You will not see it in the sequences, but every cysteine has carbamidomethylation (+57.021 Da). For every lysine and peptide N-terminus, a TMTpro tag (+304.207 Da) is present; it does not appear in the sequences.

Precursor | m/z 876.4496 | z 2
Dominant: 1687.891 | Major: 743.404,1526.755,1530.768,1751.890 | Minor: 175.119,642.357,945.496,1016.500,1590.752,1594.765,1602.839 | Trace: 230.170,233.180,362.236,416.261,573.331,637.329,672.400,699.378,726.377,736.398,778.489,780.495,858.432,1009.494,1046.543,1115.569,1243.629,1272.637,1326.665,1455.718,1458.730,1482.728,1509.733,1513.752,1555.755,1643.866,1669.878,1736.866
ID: GM(ox)QVGTDTPEIQR, very high, 99%
Formula: C66[13C]7H123N19[15N]2O26S | Theoretical neutral mass: 1750.8844 Da | Share of listed intensity explained: 37% | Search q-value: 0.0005 | Organism: Python bivittatus | Neutral mass: 1750.885 Da | Order taken from the database: G5-T6, P9-E10, I11-Q12
Assignments: {"y1": 175.119, "y3": 416.261, "y5": 642.357, "y6": 743.404, "y7": 858.432, "y9": 1016.500, "y10": 1115.569, "y11": 1243.629, "b1": 362.236, "b3": 637.329, "b4": 736.398, "b7": 1009.494, "y6-NH3": 726.377, "y12-CH4SO": 1326.665, "b3-CH4SO": 573.331, "b4-CH4SO": 672.400, "b7-CH4SO": 945.496, "b8-CH4SO": 1046.543, "b10-CH4SO": 1272.637, "parent": 1751.890}

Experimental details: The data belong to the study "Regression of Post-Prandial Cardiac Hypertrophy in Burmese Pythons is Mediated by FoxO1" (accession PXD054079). The sample material stems from Python bivittatus. Recorded for this sample: material: heart ventricle tissue; mixed: pooled feeding timepoints (TMT multiplex). The proteins were cleaved with trypsin. Which instrument? Q Exactive HF-X. Multiply charged fragments may be listed at their singly charged m/z, since the data were charge-deconvoluted.